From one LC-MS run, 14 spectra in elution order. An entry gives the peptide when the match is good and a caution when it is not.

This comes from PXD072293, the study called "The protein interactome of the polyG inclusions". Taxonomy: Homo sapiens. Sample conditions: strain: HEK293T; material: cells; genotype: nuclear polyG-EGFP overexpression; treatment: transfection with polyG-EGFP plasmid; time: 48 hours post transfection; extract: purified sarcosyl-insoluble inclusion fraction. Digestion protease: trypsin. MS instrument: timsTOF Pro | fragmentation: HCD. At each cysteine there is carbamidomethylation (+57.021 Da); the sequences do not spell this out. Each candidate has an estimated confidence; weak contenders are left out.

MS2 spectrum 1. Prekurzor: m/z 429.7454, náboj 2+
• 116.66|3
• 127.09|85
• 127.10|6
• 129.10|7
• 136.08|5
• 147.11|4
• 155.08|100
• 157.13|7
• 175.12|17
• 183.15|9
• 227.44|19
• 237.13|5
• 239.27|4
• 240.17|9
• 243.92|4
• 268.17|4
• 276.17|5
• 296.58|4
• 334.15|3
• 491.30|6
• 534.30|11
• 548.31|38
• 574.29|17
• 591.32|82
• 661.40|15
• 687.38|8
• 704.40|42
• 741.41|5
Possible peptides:
#1 GPIGSK[Carbamyl]TR - 0.85
#2 something unlisted - 0.15
Modifications: carbamylation on K6
Peak identities: [(127.09, "a2"), (155.08, "b2"), (175.12, "y1"), (240.17, "a3"), (268.17, "b3"), (276.17, "y2"), (534.30, "y4"), (574.29, "y5-NH3"), (591.32, "y5"), (687.38, "y6-NH3"), (704.40, "y6")]

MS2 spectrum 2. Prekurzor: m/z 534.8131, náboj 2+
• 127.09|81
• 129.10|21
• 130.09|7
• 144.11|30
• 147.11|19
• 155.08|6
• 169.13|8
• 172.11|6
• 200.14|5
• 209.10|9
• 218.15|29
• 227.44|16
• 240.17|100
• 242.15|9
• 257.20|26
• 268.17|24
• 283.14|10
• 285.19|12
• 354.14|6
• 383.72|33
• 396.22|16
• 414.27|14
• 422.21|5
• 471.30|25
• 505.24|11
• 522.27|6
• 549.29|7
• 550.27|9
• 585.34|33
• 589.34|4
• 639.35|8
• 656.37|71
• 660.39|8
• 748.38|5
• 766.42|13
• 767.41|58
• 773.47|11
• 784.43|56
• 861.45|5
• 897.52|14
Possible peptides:
#1 K[Carbamyl]LQANGPVAK - 0.85
#2 [Carbamyl]-KLQANGPVAK - 0.05
Same sequence; the site is what is uncertain.
Modifications: carbamylation on K1
Peak identities for the leading candidate: [(127.09, "internal-GP-CO"), (129.10, "y1-H2O"), (130.09, "y1-NH3"), (144.11, "a1"), (147.11, "y1"), (155.08, "internal-GP"), (200.14, "y2-H2O"), (218.15, "y2"), (242.15, "internal-LQ"), (257.20, "a2"), (268.17, "b2-NH3"), (285.19, "b2"), (396.22, "b3-NH3"), (414.27, "y4"), (471.30, "y5"), (585.34, "y6"), (639.35, "y7-NH3"), (656.37, "y7"), (767.41, "y8-NH3"), (784.43, "y8"), (897.52, "y9")]

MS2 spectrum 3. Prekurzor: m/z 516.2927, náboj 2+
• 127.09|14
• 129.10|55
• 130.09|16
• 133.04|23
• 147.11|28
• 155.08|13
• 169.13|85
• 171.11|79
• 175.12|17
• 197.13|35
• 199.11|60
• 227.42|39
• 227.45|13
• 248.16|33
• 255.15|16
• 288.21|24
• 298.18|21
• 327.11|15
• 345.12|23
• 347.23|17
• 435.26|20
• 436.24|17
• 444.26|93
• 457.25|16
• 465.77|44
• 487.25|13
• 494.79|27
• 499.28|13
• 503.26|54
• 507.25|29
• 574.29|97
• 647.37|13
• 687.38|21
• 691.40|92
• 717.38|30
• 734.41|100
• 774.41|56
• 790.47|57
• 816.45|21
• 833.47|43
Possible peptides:
#1 TPVSEK[Carbamyl]VTK - 0.90
Modifications: carbamylation on K6
Peak identities: [(129.10, "y1-H2O"), (130.09, "y1-NH3"), (147.11, "y1"), (171.11, "a2"), (199.11, "b2"), (248.16, "y2"), (298.18, "b3"), (347.23, "y3"), (457.25, "y8-NH3++"), (465.77, "y8++"), (487.25, "internal-VSEK[Carbamyl]"), (647.37, "y5"), (717.38, "y6-NH3"), (734.41, "y6"), (816.45, "y7-NH3"), (833.47, "y7")]

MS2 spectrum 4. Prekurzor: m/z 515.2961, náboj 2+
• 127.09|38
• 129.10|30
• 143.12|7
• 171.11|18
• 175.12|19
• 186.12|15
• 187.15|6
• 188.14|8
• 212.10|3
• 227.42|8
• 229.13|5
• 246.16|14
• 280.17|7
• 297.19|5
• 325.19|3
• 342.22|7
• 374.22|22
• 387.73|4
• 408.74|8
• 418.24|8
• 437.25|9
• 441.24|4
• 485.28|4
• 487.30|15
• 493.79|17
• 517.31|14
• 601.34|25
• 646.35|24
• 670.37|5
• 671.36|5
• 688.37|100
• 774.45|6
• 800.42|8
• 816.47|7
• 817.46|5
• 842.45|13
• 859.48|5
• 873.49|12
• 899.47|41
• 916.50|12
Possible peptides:
#1 [Carbamyl]-LGKSNIQAR - 0.45
#2 LGK[Carbamyl]SNIQAR - 0.40
Same sequence; the site is what is uncertain.
Peak identities for the leading candidate: [(129.10, "a1"), (175.12, "y1"), (186.12, "a2"), (229.13, "y2-NH3"), (246.16, "y2"), (325.19, "b3-NH3"), (342.22, "b3"), (374.22, "y3"), (408.74, "y7++"), (437.25, "y8++"), (487.30, "y4"), (601.34, "y5"), (670.37, "y6-H2O"), (671.36, "y6-NH3"), (688.37, "y6"), (816.47, "y7"), (873.49, "y8")]

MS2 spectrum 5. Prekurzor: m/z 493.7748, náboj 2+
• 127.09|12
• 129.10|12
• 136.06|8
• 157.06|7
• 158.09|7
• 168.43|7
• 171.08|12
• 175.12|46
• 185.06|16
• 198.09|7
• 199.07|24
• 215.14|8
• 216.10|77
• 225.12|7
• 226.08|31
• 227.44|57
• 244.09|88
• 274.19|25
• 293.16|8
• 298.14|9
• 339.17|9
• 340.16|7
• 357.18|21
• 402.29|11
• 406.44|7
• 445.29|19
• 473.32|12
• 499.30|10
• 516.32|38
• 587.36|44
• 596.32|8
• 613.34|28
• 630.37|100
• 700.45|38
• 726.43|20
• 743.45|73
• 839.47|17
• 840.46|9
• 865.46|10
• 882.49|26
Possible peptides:
#1 NELNAK[Carbamyl]VR - 0.90
Modifications: carbamylation on K6
Peak identities: [(158.09, "y1-NH3"), (175.12, "y1"), (216.10, "a2"), (226.08, "b2-H2O"), (244.09, "b2"), (274.19, "y2"), (339.17, "b3-H2O"), (340.16, "b3-NH3"), (357.18, "b3"), (445.29, "y3"), (499.30, "y4-NH3"), (516.32, "y4"), (613.34, "y5-NH3"), (630.37, "y5"), (726.43, "y6-NH3"), (743.45, "y6")]

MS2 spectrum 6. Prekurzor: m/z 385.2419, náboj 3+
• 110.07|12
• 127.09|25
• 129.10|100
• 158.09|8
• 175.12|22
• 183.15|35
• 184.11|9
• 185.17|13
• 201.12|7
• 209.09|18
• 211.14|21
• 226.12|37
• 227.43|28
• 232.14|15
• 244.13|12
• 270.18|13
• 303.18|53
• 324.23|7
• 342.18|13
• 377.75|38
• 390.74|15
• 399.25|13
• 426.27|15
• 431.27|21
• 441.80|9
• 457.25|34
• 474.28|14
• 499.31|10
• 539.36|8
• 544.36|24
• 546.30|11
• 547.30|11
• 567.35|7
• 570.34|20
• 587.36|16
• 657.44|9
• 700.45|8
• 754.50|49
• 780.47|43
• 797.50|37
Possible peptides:
#1 IDKPILK[Carbamyl]AGR - 0.65
#2 [Carbamyl]-IDKPILKAGR - 0.20
#3 something unlisted - 0.15
Same sequence; the site is what is uncertain.
Peak identities for the leading candidate: [(158.09, "y1-NH3"), (175.12, "y1"), (201.12, "a2"), (232.14, "y2"), (303.18, "y3"), (324.23, "internal-PIL"), (390.74, "y7-NH3++"), (399.25, "y7++"), (426.27, "b7++"), (457.25, "y4-NH3"), (474.28, "y4"), (567.35, "b5"), (570.34, "y5-NH3"), (587.36, "y5"), (700.45, "y6"), (780.47, "y7-NH3"), (797.50, "y7")]

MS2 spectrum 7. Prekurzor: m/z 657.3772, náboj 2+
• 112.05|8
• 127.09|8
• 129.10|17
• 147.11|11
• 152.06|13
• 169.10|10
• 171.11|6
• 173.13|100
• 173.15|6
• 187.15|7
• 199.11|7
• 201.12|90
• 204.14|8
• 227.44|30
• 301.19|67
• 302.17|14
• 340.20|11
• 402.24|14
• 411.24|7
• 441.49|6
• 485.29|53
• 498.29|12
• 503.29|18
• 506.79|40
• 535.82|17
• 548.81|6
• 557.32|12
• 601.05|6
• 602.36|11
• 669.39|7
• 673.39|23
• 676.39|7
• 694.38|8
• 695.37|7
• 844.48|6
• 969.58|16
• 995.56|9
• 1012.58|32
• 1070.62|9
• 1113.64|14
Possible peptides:
#1 TVTPAK[Carbamyl]AVTTPGK - 0.90
Modifications: carbamylation on K6
Peak identities: [(129.10, "y1-H2O"), (147.11, "y1"), (169.10, "internal-PA"), (171.11, "internal-AV"), (173.13, "a2"), (199.11, "internal-TP"), (201.12, "b2"), (204.14, "y2"), (301.19, "y3"), (302.17, "b3"), (340.20, "internal-PAK[Carbamyl]"), (402.24, "y4"), (411.24, "internal-PAK[Carbamyl]A"), (498.29, "b10-H2O++"), (503.29, "y5"), (506.79, "y10++"), (548.81, "y11-NH3++"), (557.32, "y11++"), (602.36, "y6"), (673.39, "y7"), (694.38, "b7-H2O"), (695.37, "b7-NH3"), (844.48, "y8"), (995.56, "b10-H2O"), (1012.58, "y10"), (1113.64, "y11")]

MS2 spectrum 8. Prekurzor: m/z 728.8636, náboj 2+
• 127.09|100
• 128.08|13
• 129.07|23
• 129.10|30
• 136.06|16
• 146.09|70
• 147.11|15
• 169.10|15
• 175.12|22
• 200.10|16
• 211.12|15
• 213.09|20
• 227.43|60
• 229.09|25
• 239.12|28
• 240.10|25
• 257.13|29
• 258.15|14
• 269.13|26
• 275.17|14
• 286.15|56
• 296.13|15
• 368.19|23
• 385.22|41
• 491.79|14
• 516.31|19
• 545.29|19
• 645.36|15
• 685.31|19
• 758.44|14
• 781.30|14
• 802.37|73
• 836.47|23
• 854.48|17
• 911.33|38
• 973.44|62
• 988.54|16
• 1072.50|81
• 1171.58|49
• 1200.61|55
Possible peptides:
#1 NK[Carbamyl]VVGNPCPICR - 0.85
#2 something unlisted - 0.15
Modifications: carbamylation on K2
Peak identities: [(175.12, "y1"), (269.13, "b2-NH3"), (286.15, "b2"), (368.19, "b3-NH3"), (385.22, "b3"), (545.29, "y4"), (802.37, "y6"), (973.44, "y8"), (1072.50, "y9"), (1171.58, "y10")]

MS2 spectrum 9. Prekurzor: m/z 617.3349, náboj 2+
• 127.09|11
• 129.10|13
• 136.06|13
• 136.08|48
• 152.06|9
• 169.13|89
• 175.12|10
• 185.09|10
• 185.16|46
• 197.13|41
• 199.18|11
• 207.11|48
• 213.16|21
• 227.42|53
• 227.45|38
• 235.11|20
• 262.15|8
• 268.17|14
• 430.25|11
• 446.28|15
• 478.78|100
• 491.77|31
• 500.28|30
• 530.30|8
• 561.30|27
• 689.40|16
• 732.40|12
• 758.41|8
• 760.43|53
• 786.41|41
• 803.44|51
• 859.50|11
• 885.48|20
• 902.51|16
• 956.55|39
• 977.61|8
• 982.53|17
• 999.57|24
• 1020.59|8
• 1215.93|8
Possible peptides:
#1 YAPVAK[Carbamyl]DLASR - 0.85
#2 something unlisted - 0.15
Modifications: carbamylation on K6
Peak identities: [(136.08, "immonium Y"), (175.12, "y1"), (207.11, "a2"), (235.11, "b2"), (262.15, "y2"), (268.17, "internal-APV"), (446.28, "y4"), (491.77, "y9-NH3++"), (500.28, "y9++"), (561.30, "y5"), (732.40, "y6"), (786.41, "y7-NH3"), (803.44, "y7"), (885.48, "y8-NH3"), (902.51, "y8"), (982.53, "y9-NH3"), (999.57, "y9")]

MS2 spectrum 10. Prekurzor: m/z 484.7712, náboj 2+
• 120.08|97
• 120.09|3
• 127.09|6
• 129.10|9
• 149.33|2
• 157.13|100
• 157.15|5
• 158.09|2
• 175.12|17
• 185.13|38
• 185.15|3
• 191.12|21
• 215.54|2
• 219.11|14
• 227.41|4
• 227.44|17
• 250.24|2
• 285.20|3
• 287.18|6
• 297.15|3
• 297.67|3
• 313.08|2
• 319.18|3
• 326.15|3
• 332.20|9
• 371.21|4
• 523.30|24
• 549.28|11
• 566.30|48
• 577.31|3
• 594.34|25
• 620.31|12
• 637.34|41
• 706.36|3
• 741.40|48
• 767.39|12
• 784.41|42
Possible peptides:
#1 AIFAGYK[Carbamyl]R - 0.85
#2 something unlisted - 0.15
Modifications: carbamylation on K7
Peak identities: [(120.08, "immonium F"), (157.13, "a2"), (158.09, "y1-NH3"), (175.12, "y1"), (185.13, "b2"), (191.12, "internal-FA-CO"), (219.11, "internal-FA"), (319.18, "y5++"), (332.20, "b3"), (549.28, "y4-NH3"), (566.30, "y4"), (620.31, "y5-NH3"), (637.34, "y5"), (767.39, "y6-NH3"), (784.41, "y6")]

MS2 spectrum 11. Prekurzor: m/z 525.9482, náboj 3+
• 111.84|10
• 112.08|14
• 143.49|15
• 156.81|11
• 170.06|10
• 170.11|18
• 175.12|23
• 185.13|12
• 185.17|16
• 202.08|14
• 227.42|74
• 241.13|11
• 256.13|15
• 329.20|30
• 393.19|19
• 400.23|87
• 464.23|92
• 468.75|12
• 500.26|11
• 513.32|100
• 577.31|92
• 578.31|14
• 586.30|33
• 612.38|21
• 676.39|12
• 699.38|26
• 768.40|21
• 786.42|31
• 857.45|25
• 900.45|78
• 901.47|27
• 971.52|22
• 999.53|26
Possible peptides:
#1 K[Carbamyl]REELSNVLAAM[Oxidation]R - 0.90
Modifications: carbamylation on K1 and oxidation on M12
Peak identities: [(175.12, "y1"), (185.13, "internal-LA"), (202.08, "internal-SN"), (329.20, "y3-CH4SO"), (393.19, "y3"), (400.23, "y4-CH4SO"), (464.23, "y4"), (500.26, "b8++"), (513.32, "y5-CH4SO"), (577.31, "y5"), (586.30, "b4"), (612.38, "y6-CH4SO"), (676.39, "y6"), (699.38, "b5"), (768.40, "b6-H2O"), (786.42, "b6"), (900.45, "b7"), (971.52, "a8"), (999.53, "b8")]

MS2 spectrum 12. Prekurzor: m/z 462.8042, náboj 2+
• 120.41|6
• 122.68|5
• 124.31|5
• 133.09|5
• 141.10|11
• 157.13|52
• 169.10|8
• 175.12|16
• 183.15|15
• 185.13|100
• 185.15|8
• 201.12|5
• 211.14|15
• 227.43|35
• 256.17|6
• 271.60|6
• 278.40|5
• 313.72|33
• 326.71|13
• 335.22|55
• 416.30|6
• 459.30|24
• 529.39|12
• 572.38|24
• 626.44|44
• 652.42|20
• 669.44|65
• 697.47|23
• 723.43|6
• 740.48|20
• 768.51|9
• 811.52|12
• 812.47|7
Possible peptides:
#1 LAAPLLK[Carbamyl]R - 0.90
Modifications: carbamylation on K7
Peak identities: [(141.10, "internal-AP-CO"), (157.13, "a2"), (169.10, "internal-AP"), (175.12, "y1"), (183.15, "internal-PL-CO"), (185.13, "b2"), (211.14, "internal-PL"), (256.17, "b3"), (326.71, "y5-NH3++"), (335.22, "y5++"), (459.30, "y3"), (572.38, "y4"), (652.42, "y5-NH3"), (669.44, "y5"), (740.48, "y6"), (811.52, "y7")]

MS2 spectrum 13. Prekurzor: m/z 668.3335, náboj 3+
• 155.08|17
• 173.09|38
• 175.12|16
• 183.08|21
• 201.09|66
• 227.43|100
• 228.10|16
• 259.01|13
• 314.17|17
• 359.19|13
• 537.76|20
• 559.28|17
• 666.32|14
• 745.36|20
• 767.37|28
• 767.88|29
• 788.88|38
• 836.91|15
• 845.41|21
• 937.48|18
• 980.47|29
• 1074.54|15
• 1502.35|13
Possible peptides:
#1 EALLSSAVDHGSDEVK[Carbamyl]FR - 0.35
#2 something unlisted - 0.65
Peak identities: [(173.09, "a2"), (175.12, "y1"), (183.08, "b2-H2O"), (201.09, "b2"), (314.17, "b3"), (359.19, "internal-LSSA"), (559.28, "y9++"), (666.32, "y11++"), (745.36, "y13++"), (788.88, "y14++"), (836.91, "y15-NH3++"), (845.41, "y15++"), (937.48, "y17++"), (980.47, "y8")]

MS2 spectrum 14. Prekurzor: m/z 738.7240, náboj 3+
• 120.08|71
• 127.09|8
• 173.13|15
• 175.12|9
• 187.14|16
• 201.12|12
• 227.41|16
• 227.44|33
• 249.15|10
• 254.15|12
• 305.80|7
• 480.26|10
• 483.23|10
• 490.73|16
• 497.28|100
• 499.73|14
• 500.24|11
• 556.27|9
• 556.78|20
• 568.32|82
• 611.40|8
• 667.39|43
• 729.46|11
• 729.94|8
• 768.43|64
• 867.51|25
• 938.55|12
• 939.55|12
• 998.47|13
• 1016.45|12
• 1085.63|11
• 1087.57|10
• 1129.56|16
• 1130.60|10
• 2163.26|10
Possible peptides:
#1 EAAGK[Carbamyl]SSGPTSLFAVTVAPPGAR - 0.35
#2 something unlisted - 0.65
Peak identities: [(120.08, "immonium F"), (173.13, "internal-SL-CO"), (175.12, "y1"), (201.12, "internal-SL"), (249.15, "y5++"), (480.26, "y5-NH3"), (483.23, "b5-NH3"), (497.28, "y5"), (499.73, "b11-H2O++"), (500.24, "b5"), (556.27, "b12-H2O++"), (568.32, "y6"), (667.39, "y7"), (768.43, "y8"), (867.51, "y9"), (938.55, "y10"), (939.55, "y10 isotope"), (998.47, "b11-H2O"), (1016.45, "b11"), (1085.63, "y11"), (1129.56, "b12")]